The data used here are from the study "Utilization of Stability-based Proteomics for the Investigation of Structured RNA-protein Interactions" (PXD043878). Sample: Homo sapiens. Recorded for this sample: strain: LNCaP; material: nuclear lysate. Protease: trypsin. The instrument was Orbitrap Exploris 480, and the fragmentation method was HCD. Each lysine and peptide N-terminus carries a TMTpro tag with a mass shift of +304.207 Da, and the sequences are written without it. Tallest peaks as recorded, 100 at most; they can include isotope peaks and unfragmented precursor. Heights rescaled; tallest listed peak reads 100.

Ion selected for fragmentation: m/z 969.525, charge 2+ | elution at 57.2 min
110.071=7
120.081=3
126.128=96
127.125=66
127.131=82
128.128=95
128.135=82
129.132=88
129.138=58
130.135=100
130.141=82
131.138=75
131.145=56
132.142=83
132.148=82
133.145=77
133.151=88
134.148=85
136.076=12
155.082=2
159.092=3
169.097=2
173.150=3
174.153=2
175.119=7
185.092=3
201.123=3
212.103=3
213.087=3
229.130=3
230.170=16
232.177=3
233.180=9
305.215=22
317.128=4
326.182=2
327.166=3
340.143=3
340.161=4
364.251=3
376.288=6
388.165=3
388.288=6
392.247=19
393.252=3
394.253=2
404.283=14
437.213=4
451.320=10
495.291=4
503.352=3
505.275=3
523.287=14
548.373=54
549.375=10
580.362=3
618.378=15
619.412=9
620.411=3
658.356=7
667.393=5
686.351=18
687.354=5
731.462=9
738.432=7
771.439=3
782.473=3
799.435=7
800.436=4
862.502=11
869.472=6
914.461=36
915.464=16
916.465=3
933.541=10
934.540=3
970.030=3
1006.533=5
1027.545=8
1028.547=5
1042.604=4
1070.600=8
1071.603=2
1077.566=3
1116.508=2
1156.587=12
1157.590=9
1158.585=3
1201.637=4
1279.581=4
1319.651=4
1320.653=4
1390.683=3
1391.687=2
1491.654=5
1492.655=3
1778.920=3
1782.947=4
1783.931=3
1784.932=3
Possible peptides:
- SMYLDIEYAPK (99%)
Calculated mass: 1937.0465 Da
Intensity explained: 87%
Backbone bonds with an ion: 10 of 10
From protein: Neural cell adhesion molecule 2 (NCAM2, O15394)
Protein positions: 392-402
Taxon: Homo sapiens
Residues the ladder does not order: none
Ions assigned:
* 451.32 = y1
* 548.37 = y2
* 619.41 = y3
* 782.47 = y4
* 392.25 = b1
* 523.29 = b2
* 686.35 = b3
* 799.44 = b4
* 914.46 = b5
* 1027.55 = b6
* 1156.59 = b7
* 1319.65 = b8
* 1390.68 = b9
* 505.28 = b2-H2O
* 364.25 = a1
* 495.29 = a2
* 658.36 = a3
* 771.44 = a4
* 169.10 = int. AP
* 136.08 = immonium Y
* 305.22 = cleaved tag
* 126.13 = reporter ion
* 127.13 = reporter ion
* 127.13 = reporter ion
* 128.13 = reporter ion
* 128.14 = reporter ion
* 129.13 = reporter ion
* 129.14 = reporter ion
* 130.14 = reporter ion
* 130.14 = reporter ion
* 131.14 = reporter ion
* 131.15 = reporter ion
* 132.14 = reporter ion
* 132.15 = reporter ion
* 133.15 = reporter ion
* 133.15 = reporter ion
* 134.15 = reporter ion
* 393.25 = b1 M+1
* 549.38 = y2 M+1
* 620.41 = y3 M+1
* 687.35 = b3 M+1
* 800.44 = b4 M+1
* 915.46 = b5 M+1
* 916.47 = b5 M+2
* 1028.55 = b6 M+1
* 1157.59 = b7 M+1
* 1158.59 = b7 M+2
* 1320.65 = b8 M+1
* 1391.69 = b9 M+1